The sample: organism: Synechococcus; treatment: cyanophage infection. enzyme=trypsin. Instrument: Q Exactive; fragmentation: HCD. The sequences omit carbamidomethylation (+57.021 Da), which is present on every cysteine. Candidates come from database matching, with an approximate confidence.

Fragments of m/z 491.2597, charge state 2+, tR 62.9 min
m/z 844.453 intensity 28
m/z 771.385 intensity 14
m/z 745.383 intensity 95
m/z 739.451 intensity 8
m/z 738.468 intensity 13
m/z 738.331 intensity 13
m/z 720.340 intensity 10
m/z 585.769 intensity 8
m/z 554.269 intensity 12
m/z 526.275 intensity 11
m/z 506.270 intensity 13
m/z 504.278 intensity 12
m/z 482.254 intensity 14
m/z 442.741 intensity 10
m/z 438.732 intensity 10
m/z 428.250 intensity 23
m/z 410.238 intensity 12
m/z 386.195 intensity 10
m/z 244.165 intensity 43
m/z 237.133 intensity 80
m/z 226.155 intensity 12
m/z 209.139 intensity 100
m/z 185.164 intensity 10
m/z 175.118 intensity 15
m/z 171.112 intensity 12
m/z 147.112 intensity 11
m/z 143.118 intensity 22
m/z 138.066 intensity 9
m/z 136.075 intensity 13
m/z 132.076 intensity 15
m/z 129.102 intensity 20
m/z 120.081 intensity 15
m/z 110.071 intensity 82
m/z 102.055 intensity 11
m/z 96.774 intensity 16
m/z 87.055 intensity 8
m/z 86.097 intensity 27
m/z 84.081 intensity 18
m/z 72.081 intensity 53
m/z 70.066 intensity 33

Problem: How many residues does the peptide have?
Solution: 9 residues in total.

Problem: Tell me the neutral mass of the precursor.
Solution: M = (m/z − 1.00728) × 2 = 980.505 Da.

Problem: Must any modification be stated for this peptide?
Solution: No reportable modification.

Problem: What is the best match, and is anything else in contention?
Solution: HVGPYPSPK, 99%

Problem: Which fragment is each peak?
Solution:
70.066 → Imm-P
72.081 → Imm-V
84.081 → Imm-K-17
110.071 → Imm-H
129.102 → y1-18
136.075 → Imm-Y
147.112 → y1
209.139 → a2
226.155 → y2-18
237.133 → b2
244.165 → y2
410.238 → y4-18
428.250 → y4
482.254 → parent-18(2+)
526.275 → a5
554.269 → b5
720.340 → b7-18
745.383 → y7
844.453 → y8

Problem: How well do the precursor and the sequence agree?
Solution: The theoretical value, m/z 491.2613, yields a relative error of -3.2 ppm.